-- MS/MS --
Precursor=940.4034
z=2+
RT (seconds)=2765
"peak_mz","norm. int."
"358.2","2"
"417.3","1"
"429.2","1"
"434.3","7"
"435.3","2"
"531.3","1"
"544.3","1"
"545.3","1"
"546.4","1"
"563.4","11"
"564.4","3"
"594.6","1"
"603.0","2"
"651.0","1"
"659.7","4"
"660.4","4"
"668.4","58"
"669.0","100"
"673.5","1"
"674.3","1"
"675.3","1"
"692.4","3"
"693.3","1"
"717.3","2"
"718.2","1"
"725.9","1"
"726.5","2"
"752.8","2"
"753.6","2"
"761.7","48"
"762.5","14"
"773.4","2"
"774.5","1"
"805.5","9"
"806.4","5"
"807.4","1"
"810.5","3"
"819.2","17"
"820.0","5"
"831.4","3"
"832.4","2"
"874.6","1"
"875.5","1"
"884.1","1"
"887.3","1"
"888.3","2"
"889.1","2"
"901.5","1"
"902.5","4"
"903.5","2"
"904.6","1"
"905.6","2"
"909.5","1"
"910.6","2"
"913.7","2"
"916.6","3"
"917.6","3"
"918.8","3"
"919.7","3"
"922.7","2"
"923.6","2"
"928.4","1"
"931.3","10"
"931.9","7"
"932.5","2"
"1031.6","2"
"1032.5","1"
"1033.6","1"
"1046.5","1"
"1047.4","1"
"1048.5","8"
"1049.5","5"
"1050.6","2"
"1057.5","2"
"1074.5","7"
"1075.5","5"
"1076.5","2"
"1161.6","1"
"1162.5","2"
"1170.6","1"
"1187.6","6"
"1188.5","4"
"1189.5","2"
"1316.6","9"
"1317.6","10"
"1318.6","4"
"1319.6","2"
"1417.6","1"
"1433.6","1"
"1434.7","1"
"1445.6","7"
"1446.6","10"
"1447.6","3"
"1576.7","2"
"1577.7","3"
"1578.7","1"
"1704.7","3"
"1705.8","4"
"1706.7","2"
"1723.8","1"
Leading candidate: [Carbamyl]-AEDADMRNELEEMQR [good]
Modified residues: carbamylation on the N-terminus
Formula: C72H118N24O31S2
Calculated monoisotopic mass: 1878.7836 Da
Precursor mass error: +4.6 ppm
Explained intensity: 49%
Bonds covered: 11 of 14
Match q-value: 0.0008
Protein: Synaptosomal-associated protein 25 (Snap25, P60879)
Location: 2-16
Taxon: Mus musculus
Marked peaks:
434.3	y3
435.3	y3+i
563.4	y4
564.4	y4+i
603.0	y9(2+)
668.4	y10(2+)
692.4	y5
693.3	y5+i
761.7	y12(2+)
805.5	y6
806.4	y6+i
819.2	y13(2+)
832.4	b7
916.6	y7-18
931.3	parent-18(2+)
1031.6	y8-17
1032.5	y8-17+i
1048.5	y8
1049.5	y8+i
1075.5	b9
1076.5	b9+i
1187.6	y9-17
1188.5	b10
1189.5	b10+i
1317.6	b11
1446.6	b12
1447.6	b12+i
1577.7	b13
1578.7	b13+i
1705.8	b14
1706.7	b14+i

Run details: Organism(s): Mus musculus. The digesting enzyme was trypsin. Peptides were fragmented with CID and the spectra were recorded on Orbitrap Fusion ETD. Fragment masses are of low resolution, good to about 0.5 m/z.